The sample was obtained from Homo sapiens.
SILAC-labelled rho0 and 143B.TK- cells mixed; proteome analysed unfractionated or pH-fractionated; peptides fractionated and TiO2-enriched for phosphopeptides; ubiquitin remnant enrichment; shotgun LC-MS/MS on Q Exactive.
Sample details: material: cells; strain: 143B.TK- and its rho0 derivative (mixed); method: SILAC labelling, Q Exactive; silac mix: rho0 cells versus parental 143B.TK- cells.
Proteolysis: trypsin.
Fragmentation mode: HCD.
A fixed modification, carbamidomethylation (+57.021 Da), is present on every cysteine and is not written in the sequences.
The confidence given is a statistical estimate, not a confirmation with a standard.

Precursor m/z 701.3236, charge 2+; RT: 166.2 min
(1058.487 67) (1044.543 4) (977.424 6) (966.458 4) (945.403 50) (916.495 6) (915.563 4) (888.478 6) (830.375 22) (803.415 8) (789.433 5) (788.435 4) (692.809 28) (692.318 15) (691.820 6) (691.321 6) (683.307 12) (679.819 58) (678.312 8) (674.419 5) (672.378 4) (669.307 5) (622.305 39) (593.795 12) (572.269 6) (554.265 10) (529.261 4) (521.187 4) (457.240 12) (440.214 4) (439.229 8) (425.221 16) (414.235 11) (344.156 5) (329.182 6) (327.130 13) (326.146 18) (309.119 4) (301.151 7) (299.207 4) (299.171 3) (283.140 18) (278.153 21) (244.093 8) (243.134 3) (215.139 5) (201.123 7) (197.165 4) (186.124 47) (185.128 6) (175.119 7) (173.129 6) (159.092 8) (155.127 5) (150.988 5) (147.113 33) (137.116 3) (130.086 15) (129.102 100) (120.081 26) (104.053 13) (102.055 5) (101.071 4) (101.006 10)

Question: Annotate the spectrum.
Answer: y1 +K = 147.11 | y2 +M = 278.15 | y3 +F = 425.22 | y4 +E = 554.27 | y5 +E = 683.31 | y6 +F = 830.38 | y7 +D = 945.40 | y8 +L = 1058.49 | y9^2+ +K = 593.80 | y10^2+ +G = 622.31 | b3 +[+43.0058]-DGK = 344.16 | b4 +L = 457.24 | b5 +D = 572.27 | b8 +FEE = 977.42 | y1-H2O = 129.10 | y1-NH3 = 130.09 | b3-H2O = 326.15 | b3-NH3 = 327.13 | b4-H2O = 439.23 | b4-NH3 = 440.21 | precursor-H2O^2+ = 692.32 | precursor-NH3^2+ = 692.81 | int GK = 186.12 | int GKL = 299.21 | int GKLD = 414.24 | int DFEE = 521.19 | E immonium = 102.06 | M immonium = 104.05 | F immonium = 120.08

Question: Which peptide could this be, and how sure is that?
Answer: [+43.0058]-DGKLDFEEFMK
Assignment confidence: 0.99

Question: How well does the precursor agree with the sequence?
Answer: We calculate m/z 701.3214, so the error is +3.2 ppm.

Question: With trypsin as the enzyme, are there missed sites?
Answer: The count is 1, after K3.